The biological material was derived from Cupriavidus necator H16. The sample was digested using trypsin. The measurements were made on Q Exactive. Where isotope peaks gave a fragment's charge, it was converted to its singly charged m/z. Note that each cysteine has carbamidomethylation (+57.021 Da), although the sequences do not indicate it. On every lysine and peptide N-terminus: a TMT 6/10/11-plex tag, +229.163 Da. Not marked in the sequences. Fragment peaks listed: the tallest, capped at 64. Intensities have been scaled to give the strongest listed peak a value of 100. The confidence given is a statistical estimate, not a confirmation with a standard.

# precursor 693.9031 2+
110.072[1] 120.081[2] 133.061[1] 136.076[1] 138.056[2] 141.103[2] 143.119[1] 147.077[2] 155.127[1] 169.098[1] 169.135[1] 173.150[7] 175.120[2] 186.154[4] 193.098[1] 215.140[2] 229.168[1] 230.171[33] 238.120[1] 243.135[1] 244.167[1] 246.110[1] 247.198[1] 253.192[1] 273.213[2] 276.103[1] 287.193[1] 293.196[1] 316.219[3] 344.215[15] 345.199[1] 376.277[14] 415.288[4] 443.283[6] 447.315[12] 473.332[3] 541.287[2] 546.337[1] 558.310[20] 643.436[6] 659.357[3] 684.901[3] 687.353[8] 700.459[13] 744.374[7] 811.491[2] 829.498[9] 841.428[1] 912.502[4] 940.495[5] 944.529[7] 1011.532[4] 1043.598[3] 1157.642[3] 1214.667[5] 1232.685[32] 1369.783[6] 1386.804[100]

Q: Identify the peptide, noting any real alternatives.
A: NVDEGPVAK (99%)

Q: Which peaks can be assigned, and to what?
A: y1 at 376.277, y2 at 447.315, y4 at 643.436, y5 at 700.459, y6 at 829.498, y7 at 944.529, y8 at 1043.598, b1 at 344.215, b2 at 443.283, b3 at 558.310, b4 at 687.353, b5 at 744.374, b6 at 841.428, b7 at 940.495, b8 at 1011.532, y6-H2O at 811.491, b3-NH3 at 541.287, a1 at 316.219, a2 at 415.288, a4 at 659.357, a7 at 912.502, precursor-H2O^2 at 684.901, precursor at 1386.804, tag ion at 230.171